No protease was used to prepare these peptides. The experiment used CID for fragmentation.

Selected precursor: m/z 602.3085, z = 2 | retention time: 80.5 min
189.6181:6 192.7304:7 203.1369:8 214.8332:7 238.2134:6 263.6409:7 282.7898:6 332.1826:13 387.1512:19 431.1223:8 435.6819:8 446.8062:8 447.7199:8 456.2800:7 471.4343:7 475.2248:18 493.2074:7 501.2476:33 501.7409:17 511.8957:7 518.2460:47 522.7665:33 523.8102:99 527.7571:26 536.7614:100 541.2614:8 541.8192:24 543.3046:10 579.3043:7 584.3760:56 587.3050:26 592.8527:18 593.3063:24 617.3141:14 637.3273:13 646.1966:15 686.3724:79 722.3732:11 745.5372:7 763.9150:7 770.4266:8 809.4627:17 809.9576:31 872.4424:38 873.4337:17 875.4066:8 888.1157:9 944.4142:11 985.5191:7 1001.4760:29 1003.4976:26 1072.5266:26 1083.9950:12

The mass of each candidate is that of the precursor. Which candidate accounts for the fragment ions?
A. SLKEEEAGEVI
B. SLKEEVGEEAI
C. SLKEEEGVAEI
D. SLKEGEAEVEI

It is B, SLKEEVGEEAI.

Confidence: 99%
Identified fragments: [(203.1369, "y2"), (332.1826, "y3"), (387.1512, "int(GEEA)"), (501.2476, "b9++"), (518.2460, "y5"), (527.7571, "b10-H2O++"), (536.7614, "b10++"), (587.3050, "b5"), (593.3063, "precursor-H2O++"), (617.3141, "y6"), (686.3724, "b6"), (872.4424, "b8"), (875.4066, "y8"), (1001.4760, "b9"), (1003.4976, "y9"), (1072.5266, "b10")]